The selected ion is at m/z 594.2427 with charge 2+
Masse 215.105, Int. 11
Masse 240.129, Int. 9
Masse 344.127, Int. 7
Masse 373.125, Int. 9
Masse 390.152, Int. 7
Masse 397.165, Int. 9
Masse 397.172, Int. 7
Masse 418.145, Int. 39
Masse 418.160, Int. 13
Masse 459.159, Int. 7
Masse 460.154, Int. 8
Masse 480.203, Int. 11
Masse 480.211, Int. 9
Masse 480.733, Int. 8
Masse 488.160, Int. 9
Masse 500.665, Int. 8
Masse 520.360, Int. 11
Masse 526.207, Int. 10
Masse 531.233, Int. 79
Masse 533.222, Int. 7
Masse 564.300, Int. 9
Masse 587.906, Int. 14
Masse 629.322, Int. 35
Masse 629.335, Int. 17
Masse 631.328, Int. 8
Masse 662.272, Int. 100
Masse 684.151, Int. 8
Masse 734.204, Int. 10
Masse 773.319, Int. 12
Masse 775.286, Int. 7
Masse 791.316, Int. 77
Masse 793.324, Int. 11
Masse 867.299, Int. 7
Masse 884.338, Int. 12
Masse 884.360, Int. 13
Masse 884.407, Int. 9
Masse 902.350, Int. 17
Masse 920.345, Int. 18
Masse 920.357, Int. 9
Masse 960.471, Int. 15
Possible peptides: {"[-17.0265]-QGVEEMLY[+79.9663]R": "firm"}
Modified residues: cyclisation to pyroglutamate on the N-terminus and phosphorylation on Y8; Calculated monoisotopic mass: 1186.4730 Da; Error: -1.8 ppm; Share of listed intensity explained: 50%; Cleavages seen: 5 of 8; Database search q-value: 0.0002; Taxon: Homo sapiens; Neutral mass: 1186.471 Da; Stretches of unproven order: Q1-V3, Y8-R9
Assignments: 397.172: b4, 418.145: y2, 488.160: MLY[+79.9663] internal, 526.207: b5, 531.233: y3, 662.272: y4, 791.316: y5, 902.350: y6-H2O, 920.357: y6

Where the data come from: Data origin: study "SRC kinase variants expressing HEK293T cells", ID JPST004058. Source organism: Homo sapiens. Recorded for this sample: strain: HEK293T; material: cell lysate; extract: TiO2 phosphopeptide enrichment. Digestion of the proteins employed trypsin.